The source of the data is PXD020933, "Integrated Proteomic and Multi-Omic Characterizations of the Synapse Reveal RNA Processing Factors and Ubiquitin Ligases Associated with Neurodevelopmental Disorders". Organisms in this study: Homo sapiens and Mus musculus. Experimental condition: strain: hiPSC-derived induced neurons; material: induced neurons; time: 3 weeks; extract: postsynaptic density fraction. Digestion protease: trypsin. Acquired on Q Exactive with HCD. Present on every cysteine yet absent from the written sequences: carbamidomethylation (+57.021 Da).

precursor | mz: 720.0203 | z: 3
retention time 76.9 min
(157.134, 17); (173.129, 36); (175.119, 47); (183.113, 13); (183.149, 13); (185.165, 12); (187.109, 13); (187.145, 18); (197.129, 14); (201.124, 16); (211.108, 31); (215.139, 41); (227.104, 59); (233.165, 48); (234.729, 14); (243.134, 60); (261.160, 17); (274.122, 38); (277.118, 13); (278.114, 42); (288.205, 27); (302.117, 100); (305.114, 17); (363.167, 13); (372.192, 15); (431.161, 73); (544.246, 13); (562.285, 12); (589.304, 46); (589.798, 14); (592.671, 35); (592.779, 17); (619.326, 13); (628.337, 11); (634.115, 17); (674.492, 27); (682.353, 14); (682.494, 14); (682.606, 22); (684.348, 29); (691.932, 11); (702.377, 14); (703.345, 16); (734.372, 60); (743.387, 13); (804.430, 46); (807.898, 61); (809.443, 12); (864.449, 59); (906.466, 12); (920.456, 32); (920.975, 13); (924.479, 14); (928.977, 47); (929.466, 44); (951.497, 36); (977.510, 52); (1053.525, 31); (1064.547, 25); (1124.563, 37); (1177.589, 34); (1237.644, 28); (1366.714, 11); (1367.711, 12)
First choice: (fo)-CLELFTELAEDKENYKK
Conf.: medium, 80%
Measured neutral mass: 2157.039 Da
Fragment assignments:
(157.134, 17) = ?; (173.129, 36) = ?; (175.119, 47) = ?; (183.113, 13) = ?; (183.149, 13) = ?; (185.165, 12) = ?; (187.109, 13) = ?; (187.145, 18) = ?; (197.129, 14) = ?; (201.124, 16) = ?; (211.108, 31) = ?; (215.139, 41) = ?; (227.104, 59) = ?; (233.165, 48) = ?; (234.729, 14) = ?; (243.134, 60) = ?; (261.160, 17) = ?; (274.122, 38) = a2; (277.118, 13) = ?; (278.114, 42) = ?; (288.205, 27) = ?; (302.117, 100) = b2; (305.114, 17) = ?; (363.167, 13) = ?; (372.192, 15) = internal-KEN; (431.161, 73) = b3; (544.246, 13) = b4; (562.285, 12) = ?; (589.304, 46) = ?; (589.798, 14) = ?; (592.671, 35) = ?; (592.779, 17) = ?; (619.326, 13) = y10++; (628.337, 11) = ?; (634.115, 17) = ?; (674.492, 27) = ?; (682.353, 14) = ?; (682.494, 14) = ?; (682.606, 22) = ?; (684.348, 29) = ?; (691.932, 11) = ?; (702.377, 14) = ?; (703.345, 16) = ?; (734.372, 60) = y12++; (743.387, 13) = ?; (804.430, 46) = ?; (807.898, 61) = y13++; (809.443, 12) = ?; (864.449, 59) = y14++; (906.466, 12) = y7-H2O; (920.456, 32) = y15-NH3++; (920.975, 13) = ?; (924.479, 14) = y7; (928.977, 47) = y15++; (929.466, 44) = ?; (951.497, 36) = ?; (977.510, 52) = ?; (1053.525, 31) = y8; (1064.547, 25) = ?; (1124.563, 37) = y9; (1177.589, 34) = ?; (1237.644, 28) = y10; (1366.714, 11) = ?; (1367.711, 12) = ?